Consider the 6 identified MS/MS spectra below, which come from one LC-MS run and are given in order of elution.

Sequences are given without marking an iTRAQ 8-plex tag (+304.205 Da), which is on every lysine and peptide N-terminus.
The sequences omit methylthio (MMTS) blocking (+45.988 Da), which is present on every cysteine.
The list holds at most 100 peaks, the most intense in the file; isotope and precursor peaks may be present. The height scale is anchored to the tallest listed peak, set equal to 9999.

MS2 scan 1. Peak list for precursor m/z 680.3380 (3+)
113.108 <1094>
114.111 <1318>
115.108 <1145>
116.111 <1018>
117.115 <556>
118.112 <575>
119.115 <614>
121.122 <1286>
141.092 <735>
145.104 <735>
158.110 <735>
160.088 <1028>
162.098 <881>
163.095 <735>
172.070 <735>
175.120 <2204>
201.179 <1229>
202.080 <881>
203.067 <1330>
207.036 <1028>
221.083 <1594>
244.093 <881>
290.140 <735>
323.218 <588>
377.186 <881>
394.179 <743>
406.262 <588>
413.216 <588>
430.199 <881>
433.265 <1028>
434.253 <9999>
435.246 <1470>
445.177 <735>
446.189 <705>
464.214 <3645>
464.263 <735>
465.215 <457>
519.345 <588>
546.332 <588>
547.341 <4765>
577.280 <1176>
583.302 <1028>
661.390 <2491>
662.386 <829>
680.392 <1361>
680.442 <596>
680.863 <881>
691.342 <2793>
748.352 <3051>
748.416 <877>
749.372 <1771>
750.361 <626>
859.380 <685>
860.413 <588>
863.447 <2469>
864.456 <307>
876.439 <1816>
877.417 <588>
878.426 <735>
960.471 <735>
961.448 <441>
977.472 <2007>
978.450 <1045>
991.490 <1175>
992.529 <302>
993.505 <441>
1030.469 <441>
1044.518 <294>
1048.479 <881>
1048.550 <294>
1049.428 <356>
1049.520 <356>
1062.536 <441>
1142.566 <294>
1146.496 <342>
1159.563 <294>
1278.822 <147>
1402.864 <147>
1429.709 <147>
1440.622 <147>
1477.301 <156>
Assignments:
ion	m/z
y_1 +R	175.120
y_2 +D	290.140
y_3 +S	377.186
y_4 +S	464.214
y_6 +NI	691.342
y_7 +G	748.352
y_9 +TQ	977.472
b_1 +E	434.253
b_2 +I	547.341
b_3 +N	661.390
b_4 +S	748.416
b_5 +D	863.447
b_6 +Q	991.490
b_7 +A	1062.536
y_8-NH3	859.380
y_8-NH3 2+	430.199
b_7-H2O	1044.518
a_1	406.262
a_2	519.345
int(SD)	203.067
int(DQ)	244.093
int(QGNI)	413.216
reporter	113.108
reporter	114.111
reporter	115.108
reporter	116.111
reporter	117.115
reporter	118.112
reporter	119.115
reporter	121.122
y_4 13C	465.215
b_5 13C	864.456
Assignment: EINSDQATQGNISSDR (99%)
Matched intensity: 59% | Backbone bonds with an ion: 13 of 15 | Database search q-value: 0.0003

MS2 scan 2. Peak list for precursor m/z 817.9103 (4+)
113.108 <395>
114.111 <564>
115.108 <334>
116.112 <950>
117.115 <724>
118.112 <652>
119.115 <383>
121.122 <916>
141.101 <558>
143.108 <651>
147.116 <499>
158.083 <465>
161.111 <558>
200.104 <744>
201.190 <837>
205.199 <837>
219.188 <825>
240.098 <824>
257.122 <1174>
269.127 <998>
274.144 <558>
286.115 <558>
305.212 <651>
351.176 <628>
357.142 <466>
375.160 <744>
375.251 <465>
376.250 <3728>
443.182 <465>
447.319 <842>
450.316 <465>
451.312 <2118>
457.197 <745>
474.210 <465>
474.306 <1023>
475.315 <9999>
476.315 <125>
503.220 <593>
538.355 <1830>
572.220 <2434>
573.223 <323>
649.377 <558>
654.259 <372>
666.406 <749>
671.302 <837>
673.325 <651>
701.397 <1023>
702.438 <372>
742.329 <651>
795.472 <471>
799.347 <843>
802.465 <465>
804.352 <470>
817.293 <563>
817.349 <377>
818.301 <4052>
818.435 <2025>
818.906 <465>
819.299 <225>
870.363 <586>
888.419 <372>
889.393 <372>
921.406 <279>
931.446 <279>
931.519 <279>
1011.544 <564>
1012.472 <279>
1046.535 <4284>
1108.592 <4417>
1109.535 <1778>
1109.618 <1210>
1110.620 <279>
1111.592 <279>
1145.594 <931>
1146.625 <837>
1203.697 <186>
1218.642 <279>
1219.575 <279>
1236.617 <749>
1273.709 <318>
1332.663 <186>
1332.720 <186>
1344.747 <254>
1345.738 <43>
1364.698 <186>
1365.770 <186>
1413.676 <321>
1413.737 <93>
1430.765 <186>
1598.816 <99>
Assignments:
ion	m/z
y_1 +K	451.312
y_2 +S	538.355
y_3 +Q	666.406
y_6 +SEE	1011.544
y_7 +P	1108.592
y_8 +Q	1236.617
y_9 +Q	1364.698
b_1 +A	376.250
b_2 +V	475.315
b_5 +PET	802.465
b_6 +E	931.519
b_7 +D	1046.535
b_8 +V	1145.594
y_3-NH3	649.377
y_8-H2O	1218.642
b_11-H2O	1413.737
a_2	447.319
int(QA)	200.104
int(PETE)	457.197
int(PETED)	572.220
tag ion	305.212
reporter	113.108
reporter	114.111
reporter	115.108
reporter	116.112
reporter	117.115
reporter	118.112
reporter	119.115
reporter	121.122
b_2 13C	476.315
int(PETED) 13C	573.223
Assignment: AVPETEDVQASVSDTAQQPSEEQSK (99%)
Matched intensity: 53% | Backbone bonds with an ion: 13 of 24 | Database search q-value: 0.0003

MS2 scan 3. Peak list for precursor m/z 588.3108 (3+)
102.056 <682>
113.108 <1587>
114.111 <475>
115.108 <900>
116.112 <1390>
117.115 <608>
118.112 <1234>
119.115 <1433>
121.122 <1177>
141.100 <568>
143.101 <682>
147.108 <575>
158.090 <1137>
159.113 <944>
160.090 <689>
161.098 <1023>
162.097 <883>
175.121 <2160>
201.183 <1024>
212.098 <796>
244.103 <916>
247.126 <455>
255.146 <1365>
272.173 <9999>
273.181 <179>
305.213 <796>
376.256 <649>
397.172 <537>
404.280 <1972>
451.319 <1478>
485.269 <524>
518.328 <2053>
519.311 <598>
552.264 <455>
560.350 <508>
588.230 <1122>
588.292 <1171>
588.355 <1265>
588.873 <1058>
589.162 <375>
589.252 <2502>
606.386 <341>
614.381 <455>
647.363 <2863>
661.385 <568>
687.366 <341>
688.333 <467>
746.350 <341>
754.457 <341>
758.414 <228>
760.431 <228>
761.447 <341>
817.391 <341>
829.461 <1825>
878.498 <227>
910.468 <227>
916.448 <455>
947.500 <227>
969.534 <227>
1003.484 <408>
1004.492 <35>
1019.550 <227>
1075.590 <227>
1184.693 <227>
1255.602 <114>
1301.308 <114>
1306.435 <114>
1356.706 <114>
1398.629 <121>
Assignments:
ion	m/z
y_1 +R	175.121
y_2 +P	272.173
y_6	688.333
y_7 +E	817.391
y_8 +V	916.448
y_9 +S	1003.484
b_1 +V	404.280
b_2 +N	518.328
b_3 +E	647.363
b_7	1075.590
y_1-NH3	158.090
y_2-NH3	255.146
b_5-H2O	829.461
immonium E	102.056
tag ion	305.213
reporter	113.108
reporter	114.111
reporter	115.108
reporter	116.112
reporter	117.115
reporter	118.112
reporter	119.115
reporter	121.122
y_9 13C	1004.492
Assignment: VNEISVEVDSDPR (99%)
Matched intensity: 58% | Backbone bonds with an ion: 9 of 12 | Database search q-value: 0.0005

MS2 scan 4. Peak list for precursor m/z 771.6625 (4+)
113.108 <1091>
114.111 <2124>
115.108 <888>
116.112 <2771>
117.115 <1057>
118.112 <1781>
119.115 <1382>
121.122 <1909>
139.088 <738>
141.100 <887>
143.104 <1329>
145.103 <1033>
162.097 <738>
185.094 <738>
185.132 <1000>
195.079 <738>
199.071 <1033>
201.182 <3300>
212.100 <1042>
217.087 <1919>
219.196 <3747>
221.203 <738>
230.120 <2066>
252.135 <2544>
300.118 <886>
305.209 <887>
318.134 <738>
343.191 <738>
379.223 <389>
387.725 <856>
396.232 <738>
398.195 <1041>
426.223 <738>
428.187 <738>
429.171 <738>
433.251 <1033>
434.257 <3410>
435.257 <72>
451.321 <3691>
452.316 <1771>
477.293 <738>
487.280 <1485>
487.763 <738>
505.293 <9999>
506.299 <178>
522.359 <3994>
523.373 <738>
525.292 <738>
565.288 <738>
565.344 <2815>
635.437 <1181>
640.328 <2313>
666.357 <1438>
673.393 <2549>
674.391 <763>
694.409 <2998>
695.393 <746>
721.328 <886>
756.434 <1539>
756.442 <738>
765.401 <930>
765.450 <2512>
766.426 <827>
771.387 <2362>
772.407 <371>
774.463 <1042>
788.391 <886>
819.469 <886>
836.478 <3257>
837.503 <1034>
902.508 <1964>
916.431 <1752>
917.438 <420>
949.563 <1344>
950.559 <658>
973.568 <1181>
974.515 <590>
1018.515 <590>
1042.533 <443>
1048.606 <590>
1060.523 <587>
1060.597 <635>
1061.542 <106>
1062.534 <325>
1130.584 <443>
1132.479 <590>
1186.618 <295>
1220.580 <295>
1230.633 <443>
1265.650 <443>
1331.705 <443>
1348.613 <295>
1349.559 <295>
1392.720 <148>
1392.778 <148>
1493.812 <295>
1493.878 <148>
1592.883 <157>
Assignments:
ion	m/z
y_1 +K	451.321
y_3 +EN	694.409
y_4 +A	765.450
y_5 +A	836.478
y_6 +L	949.563
y_10	1392.778
y_11 +T	1493.812
b_1 +E	434.257
b_2 +A	505.293
b_4 +PA	673.393
b_6 +TQ	902.508
y_5-NH3	819.469
b_2-H2O	487.280
b_5-H2O	756.434
b_8-H2O	1042.533
b_9-NH3	1130.584
b_10-H2O	1230.633
b_11-H2O	1331.705
a_2	477.293
reporter	113.108
reporter	114.111
reporter	115.108
reporter	116.112
reporter	117.115
reporter	118.112
reporter	119.115
reporter	121.122
b_1 13C	435.257
b_2 13C	506.299
b_4 13C	674.391
y_6 13C	950.559
Assignment: EAPATQASSTTQLTDTQVLAAENK (90%)
Matched intensity: 44% | Backbone bonds with an ion: 11 of 23 | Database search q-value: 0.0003

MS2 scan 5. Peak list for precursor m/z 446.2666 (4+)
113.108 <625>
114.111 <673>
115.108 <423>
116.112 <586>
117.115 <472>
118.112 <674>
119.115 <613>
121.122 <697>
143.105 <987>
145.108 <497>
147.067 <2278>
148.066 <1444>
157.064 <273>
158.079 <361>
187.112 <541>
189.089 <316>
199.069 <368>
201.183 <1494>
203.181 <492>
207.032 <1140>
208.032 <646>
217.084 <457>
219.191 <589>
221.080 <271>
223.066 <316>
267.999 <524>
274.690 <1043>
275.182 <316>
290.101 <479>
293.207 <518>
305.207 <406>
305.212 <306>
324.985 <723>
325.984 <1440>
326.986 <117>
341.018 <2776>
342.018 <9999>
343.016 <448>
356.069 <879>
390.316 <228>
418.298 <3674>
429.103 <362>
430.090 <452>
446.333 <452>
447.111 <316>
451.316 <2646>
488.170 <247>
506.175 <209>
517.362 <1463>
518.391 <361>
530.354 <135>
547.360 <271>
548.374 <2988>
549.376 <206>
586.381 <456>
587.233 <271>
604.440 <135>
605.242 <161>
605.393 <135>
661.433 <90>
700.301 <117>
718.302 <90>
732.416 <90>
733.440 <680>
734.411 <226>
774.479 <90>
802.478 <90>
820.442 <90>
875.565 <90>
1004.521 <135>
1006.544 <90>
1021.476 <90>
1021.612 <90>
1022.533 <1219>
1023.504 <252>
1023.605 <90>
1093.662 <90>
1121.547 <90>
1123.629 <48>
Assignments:
ion	m/z
y_1 +K	451.316
y_2 +P	548.374
y_2 2+	274.690
b_1 +L	418.298
b_2 +V	517.362
b_4 +SE	733.440
b_7 +SSD	1022.533
b_7-H2O	1004.521
int(SSD)	290.101
tag ion	305.212
reporter	113.108
reporter	114.111
reporter	115.108
reporter	116.112
reporter	117.115
reporter	118.112
reporter	119.115
reporter	121.122
y_2 13C	549.376
Assignment: LVSESSDVLPK (99%)
Matched intensity: 35% | Backbone bonds with an ion: 6 of 10 | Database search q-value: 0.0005

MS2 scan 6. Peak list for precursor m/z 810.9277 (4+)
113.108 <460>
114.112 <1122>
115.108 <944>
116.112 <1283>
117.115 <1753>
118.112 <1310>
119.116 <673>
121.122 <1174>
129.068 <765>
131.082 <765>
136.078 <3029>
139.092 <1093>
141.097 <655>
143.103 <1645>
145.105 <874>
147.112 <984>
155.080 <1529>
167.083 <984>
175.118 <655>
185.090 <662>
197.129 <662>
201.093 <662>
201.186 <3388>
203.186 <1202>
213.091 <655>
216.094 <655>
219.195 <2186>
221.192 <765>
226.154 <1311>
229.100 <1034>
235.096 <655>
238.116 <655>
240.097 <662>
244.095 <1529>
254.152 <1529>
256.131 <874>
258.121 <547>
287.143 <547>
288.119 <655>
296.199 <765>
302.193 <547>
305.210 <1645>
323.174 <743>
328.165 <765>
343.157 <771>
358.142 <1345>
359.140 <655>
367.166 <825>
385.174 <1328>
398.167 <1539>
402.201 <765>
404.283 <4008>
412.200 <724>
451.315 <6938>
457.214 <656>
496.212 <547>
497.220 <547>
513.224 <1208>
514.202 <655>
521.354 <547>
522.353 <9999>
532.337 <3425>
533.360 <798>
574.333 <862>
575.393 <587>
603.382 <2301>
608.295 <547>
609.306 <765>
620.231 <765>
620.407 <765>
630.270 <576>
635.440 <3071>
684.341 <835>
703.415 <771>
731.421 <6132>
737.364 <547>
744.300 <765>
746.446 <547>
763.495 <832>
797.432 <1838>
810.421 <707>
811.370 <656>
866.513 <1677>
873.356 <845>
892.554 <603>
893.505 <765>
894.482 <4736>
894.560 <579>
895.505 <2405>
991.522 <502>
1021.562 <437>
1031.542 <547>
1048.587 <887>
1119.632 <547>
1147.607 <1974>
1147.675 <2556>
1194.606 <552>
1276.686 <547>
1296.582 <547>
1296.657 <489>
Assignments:
ion	m/z
y_1 +K	451.315
y_2 +A	522.353
y_3 +I	635.440
y_4 +Q	763.495
y_5 +E	892.554
y_8 +PSA	1147.675
y_8 2+	574.333
y_9 +E	1276.686
b_1 +V	404.283
b_2 +Q	532.337
b_3 +A	603.382
b_4 +Q	731.421
b_5 +Y	894.482
b_7 +PG	1048.587
b_9 +VC	1296.657
b_7-NH3	1031.542
int(PSA-H2O)	238.116
int(PSA)	256.131
int(SAE)	288.119
int(PGVCIN)	630.270
immonium Y	136.078
tag ion	305.210
reporter	113.108
reporter	114.112
reporter	115.108
reporter	116.112
reporter	117.115
reporter	118.112
reporter	119.116
reporter	121.122
Assignment: VQAQYPGVCINNEVVEPSAEQIAK (99%)
Matched intensity: 50% | Backbone bonds with an ion: 14 of 23 | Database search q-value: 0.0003

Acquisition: Derived from Homo sapiens. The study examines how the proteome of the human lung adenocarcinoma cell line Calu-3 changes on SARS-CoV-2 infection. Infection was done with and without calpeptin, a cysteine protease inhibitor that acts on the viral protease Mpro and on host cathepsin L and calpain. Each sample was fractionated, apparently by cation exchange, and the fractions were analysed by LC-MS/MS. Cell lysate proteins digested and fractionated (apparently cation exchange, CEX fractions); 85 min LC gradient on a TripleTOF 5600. Sample conditions: strain: Calu-3; material: cells. Enzyme: trypsin. Mass spectrometer used: TripleTOF 5600.